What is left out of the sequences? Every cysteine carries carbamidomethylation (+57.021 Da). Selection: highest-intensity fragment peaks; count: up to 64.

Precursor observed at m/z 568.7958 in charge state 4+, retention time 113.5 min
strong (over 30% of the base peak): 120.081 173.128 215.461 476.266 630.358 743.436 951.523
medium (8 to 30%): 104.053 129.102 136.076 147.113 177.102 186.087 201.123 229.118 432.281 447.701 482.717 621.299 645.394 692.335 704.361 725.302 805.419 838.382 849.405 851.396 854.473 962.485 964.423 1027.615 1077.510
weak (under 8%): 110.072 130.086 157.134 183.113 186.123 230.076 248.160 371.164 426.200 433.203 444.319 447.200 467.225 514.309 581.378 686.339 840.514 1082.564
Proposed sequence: IN[Deamidated]AVAHACPAALMPGSEHLALK
Conf.: 0.90
Modified residues: deamidation on N2 | Monoisotopic mass: 2271.1504 Da | Precursor mass error: +1.6 ppm | Explained intensity: 44% | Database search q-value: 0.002 | Neutral mass: 2271.154 Da | Order not shown by the fragments: I1-N2, A3-C8, P9-A11, G15-E17, L19-L21
Marked peaks: immonium M at 104.053, immonium H at 110.072, y1-H2O+ at 129.102, y1-NH3+ at 130.086, y1+ at 147.113, a2+ at 201.123, b2+ at 229.118, y4+ at 444.319, SEHL internal at 467.225, y9++ at 476.266, y5+ at 581.378, PGSEHL internal at 621.299, b8+ at 838.382, y8+ at 854.473, y9+ at 951.523, b11+ at 1077.510, y10+ at 1082.564

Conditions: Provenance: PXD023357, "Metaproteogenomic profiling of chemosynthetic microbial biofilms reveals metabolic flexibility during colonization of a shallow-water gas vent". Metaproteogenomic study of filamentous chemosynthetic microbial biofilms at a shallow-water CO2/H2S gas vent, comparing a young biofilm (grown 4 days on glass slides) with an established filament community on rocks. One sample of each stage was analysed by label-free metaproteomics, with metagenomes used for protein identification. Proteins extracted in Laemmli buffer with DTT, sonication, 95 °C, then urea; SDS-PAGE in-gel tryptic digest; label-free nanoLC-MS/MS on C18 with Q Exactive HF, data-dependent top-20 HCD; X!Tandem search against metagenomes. Experimental condition: organism: microbial mat metagenome (Epsilon- and Gammaproteobacteria); material: filamentous microbial biofilm; setting: shallow-water marine gas vent, about 3 m depth; extract: total protein, Laemmli buffer and urea, in-gel trypsin digest; method: label-free nanoLC-MS/MS, C18, Q Exactive HF, data-dependent acquisition. Peptides were generated by digestion with trypsin.